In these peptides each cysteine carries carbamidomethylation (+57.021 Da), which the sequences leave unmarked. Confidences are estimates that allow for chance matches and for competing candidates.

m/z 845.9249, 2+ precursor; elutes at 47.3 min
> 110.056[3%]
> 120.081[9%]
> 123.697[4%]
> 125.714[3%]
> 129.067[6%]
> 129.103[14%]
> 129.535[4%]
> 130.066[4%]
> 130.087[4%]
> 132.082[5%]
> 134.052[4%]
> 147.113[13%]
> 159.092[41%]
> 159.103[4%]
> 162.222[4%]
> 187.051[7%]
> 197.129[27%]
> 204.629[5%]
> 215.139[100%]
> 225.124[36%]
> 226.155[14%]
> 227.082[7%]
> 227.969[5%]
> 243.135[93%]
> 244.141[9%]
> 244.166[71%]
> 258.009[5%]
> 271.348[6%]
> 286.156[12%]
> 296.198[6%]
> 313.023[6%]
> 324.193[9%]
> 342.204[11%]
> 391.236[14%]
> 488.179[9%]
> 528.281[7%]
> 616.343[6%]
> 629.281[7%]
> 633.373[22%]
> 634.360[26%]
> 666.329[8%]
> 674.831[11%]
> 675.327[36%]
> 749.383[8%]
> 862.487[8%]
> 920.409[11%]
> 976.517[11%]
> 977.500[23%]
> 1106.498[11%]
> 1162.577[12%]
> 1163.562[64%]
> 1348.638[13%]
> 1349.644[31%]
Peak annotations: 120.08 [imm(F)], 129.10 [y_1-H2O], 130.09 [y_1-NH3], 147.11 [y_1], 159.09 [imm(W)], 215.14 [a_2], 225.12 [b_2-H2O], 226.16 [y_2-H2O], 243.14 [b_2], 244.17 [y_2], 286.16 [int(VW)], 324.19 [b_3-H2O], 342.20 [b_3], 391.24 [y_3], 488.18 [int(WGED)], 528.28 [b_4], 634.36 [y_5], 666.33 [y_11-H2O 2+], 675.33 [y_11 2+], 749.38 [y_6], 977.50 [y_8], 1163.56 [y_10], 1349.64 [y_11]
Candidates:
  ELVWGEDLDKN(deam)FPK 99%
PTMs: deamidation on N11 | Elemental formula: C78H115N17O25 | Calculated mass: 1689.8250 Da | Protein's organism: Homo sapiens

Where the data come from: Sample species: Homo sapiens. The digestion used trypsin. Precursor fragmentation: HCD.